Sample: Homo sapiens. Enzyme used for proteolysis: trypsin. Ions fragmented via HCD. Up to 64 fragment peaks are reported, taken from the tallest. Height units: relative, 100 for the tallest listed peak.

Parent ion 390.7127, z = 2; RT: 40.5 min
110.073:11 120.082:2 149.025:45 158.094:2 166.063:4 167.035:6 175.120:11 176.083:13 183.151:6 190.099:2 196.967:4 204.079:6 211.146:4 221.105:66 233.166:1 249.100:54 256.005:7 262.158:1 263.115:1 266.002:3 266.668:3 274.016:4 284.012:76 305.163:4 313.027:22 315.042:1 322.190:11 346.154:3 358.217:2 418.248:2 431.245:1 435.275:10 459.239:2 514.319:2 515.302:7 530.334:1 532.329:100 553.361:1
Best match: [Gln->pyro-Glu]-QHPLFR
Conf.: strong
Share of listed intensity explained: 60% | Cleavages seen: 4 of 5 | Organism: Homo sapiens | Measured neutral mass: 779.411 Da | Residues the ladder does not order: Q1-H2
Fragment matches: y1 +R at 175.120; y2 +F at 322.190; y3 +L at 435.275; y4 +P at 532.329; y4^2 at 266.668; b2 +[Gln->pyro-Glu]-QH at 249.100; b3 +P at 346.154; b4 +L at 459.239; y1-17 at 158.094; y2-17 at 305.163; y3-17 at 418.248; y4-18 at 514.319; y4-17 at 515.302; a2 at 221.105; a4 at 431.245; internal PL-28 at 183.151; internal PL at 211.146; internal PLF at 358.217; imm(H) at 110.073; imm(F) at 120.082